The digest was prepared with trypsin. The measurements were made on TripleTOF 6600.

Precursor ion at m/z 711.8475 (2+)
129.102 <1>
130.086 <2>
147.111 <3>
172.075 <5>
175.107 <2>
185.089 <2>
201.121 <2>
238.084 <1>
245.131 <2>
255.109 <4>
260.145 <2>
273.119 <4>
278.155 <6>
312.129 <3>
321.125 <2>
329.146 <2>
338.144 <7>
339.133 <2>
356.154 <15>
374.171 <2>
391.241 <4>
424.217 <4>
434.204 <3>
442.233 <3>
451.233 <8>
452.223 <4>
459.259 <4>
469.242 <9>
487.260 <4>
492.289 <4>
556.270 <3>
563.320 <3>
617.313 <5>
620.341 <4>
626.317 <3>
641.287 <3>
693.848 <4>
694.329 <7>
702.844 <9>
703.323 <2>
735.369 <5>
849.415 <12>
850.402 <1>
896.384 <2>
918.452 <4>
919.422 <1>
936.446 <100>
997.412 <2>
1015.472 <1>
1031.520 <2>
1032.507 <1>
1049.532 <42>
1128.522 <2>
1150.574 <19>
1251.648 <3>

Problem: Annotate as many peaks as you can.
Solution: 147.111 (y1), 278.155 (y2), 391.241 (y3), 492.289 (y4), 563.320 (y5), 620.341 (y6), 735.369 (y7), 849.415 (y8), 936.446 (y9), 1049.532 (y10), 1150.574 (y11), 1251.648 (y12), 626.317 (y12^2+), 172.075 (b2), 273.119 (b3), 374.171 (b4), 487.260 (b5), 129.102 (y1-H2O), 130.086 (y1-NH3), 260.145 (y2-H2O), 918.452 (y9-H2O), 919.422 (y9-NH3), 1031.520 (y10-H2O), 1032.507 (y10-NH3), 617.313 (y12-H2O^2+), 255.109 (b3-H2O), 356.154 (b4-H2O), 469.242 (b5-H2O), 556.270 (b6-H2O), 1128.522 (b12-NH3), 459.259 (a5), 702.844 (parent-H2O^2+), 703.323 (parent-NH3^2+), 245.131 (internal-IM)

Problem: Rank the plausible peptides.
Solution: GNTTISNDGATIMK (very strong, 99%)

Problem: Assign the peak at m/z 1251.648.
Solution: mz=1251.648; ion=y12; description=the last 12 residues (TTISNDGATIMK), charge 1+